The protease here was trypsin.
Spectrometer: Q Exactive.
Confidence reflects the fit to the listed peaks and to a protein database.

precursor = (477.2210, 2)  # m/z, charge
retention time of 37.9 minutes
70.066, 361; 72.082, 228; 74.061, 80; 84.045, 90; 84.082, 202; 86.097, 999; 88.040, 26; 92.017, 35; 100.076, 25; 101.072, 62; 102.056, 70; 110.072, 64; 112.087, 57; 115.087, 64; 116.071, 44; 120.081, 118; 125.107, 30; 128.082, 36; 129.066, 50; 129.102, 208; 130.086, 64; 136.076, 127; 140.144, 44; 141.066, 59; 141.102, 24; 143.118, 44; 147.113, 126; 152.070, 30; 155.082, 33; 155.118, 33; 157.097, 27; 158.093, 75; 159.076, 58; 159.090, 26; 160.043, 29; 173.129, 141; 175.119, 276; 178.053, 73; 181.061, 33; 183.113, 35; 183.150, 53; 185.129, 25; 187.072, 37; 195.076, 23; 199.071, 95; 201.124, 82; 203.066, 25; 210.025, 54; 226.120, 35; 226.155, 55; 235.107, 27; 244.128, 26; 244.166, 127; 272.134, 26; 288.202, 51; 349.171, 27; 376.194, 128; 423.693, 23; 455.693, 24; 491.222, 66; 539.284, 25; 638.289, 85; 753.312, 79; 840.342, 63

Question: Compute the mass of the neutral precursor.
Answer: 952.427 Da = 2 × (m/z − 1.00728).

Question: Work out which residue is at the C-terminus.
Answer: Residue: arginine (R).

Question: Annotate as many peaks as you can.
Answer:
- imm L/I, 86.097
- y1, 175.119
- a2, 173.129
- y3, 376.194
- imm F, 120.081
- y5, 638.289
- b2, 201.124
- y6, 753.312
- y1-NH3, 158.093
- y4, 491.222
- y7, 840.342
- imm R-NH3, 112.087
- b2-H2O, 183.113
- imm D, 88.040
- y2-NH3, 272.134

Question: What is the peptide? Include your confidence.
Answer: LSDFDSNR [high]

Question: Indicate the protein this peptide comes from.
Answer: DNA gyrase subunit A (gyrA, P48354), residues 638 to 645.

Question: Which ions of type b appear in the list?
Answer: b2.

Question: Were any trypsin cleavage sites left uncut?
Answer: None.

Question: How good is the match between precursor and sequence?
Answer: Taking 477.2198 as the calculated m/z, the error equals +2.5 ppm.